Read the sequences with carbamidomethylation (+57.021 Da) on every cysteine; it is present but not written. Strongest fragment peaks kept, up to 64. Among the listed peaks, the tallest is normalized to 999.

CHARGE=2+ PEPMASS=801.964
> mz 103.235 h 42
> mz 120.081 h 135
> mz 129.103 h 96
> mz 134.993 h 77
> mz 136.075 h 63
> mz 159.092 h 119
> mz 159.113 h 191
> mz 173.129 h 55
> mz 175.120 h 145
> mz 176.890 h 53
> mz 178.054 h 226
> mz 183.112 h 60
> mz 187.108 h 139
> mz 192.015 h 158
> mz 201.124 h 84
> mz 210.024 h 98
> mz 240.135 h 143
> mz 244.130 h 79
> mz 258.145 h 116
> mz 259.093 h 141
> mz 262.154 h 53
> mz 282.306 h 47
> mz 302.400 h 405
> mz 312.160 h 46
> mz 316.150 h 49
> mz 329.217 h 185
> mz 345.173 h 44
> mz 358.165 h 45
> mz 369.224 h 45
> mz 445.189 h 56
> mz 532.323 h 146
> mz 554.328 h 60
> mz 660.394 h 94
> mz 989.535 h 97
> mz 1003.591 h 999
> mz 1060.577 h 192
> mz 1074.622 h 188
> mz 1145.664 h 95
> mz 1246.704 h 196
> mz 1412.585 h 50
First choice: LSGVTAAPVFISSVVR
Reliability: very strong, 99%
Formula: C73H123N19O21
Calculated monoisotopic mass: 1601.9141 Da
Share of listed intensity explained: 51%
Backbone bonds with an ion: 8 of 15
Precursor neutral mass: 1601.913 Da
Order not fixed by the main ion series: L1-S2, P8-F10, I11-V15
Assignments: {"175.120": "y1", "660.394": "y6", "1003.591": "y9", "1074.622": "y10", "1145.664": "y11", "1246.704": "y12", "201.124": "b2", "258.145": "b3", "183.112": "b2-18", "240.135": "b3-18", "173.129": "a2", "159.113": "int(SV-28)", "187.108": "int(SV)", "244.130": "int(SGV)", "120.081": "F immonium"}

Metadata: The protease used was trypsin. The mass spectrometer used for acquisition was Orbitrap Fusion. The peak lists were processed by MaxQuant, which moves fragments of known charge to their 1+ m/z.